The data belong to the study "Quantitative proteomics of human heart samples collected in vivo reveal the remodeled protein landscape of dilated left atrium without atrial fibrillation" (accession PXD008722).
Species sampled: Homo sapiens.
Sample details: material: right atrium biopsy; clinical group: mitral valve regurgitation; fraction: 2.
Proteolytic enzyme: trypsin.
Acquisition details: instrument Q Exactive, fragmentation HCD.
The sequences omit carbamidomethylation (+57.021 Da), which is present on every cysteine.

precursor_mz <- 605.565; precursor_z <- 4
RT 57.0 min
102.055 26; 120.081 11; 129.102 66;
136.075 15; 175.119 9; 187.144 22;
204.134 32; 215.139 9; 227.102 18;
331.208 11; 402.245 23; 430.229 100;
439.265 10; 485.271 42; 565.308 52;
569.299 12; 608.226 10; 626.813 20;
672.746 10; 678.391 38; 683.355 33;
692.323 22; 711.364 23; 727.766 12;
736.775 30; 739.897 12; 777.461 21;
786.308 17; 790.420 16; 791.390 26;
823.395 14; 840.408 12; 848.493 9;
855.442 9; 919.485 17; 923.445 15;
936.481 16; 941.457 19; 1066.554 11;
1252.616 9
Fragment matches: E immonium = 102.055; F immonium = 120.081; y1-H2O = 129.102; internal-TI-CO = 187.144; y2 = 204.134; internal-TI = 215.139; internal-PE = 227.102; y4 = 430.229; b5 = 485.271; y10^2 = 569.299; y11^2 = 626.813; y12^2 = 683.355; y6 = 692.323; b7 = 711.364; y13^2 = 739.897; y14^2 = 790.420; y7 = 791.390; b8 = 840.408; y8 = 919.485; b9-H2O = 923.445; b9 = 941.457; y9 = 1066.554; y11 = 1252.616
Peptide matches:
1. LKGADPEETILN(deam)AFKVFDPEGK | 99%
Modifications: deamidation on N12; Elemental formula: C110H171N25O36; Explained intensity: 65%; Backbone bonds with an ion: 13 of 21; Protein's organism: Homo sapiens; Stretches of unproven order: L1-D5, P6-E7, F17-D18, P19-E20, G21-K22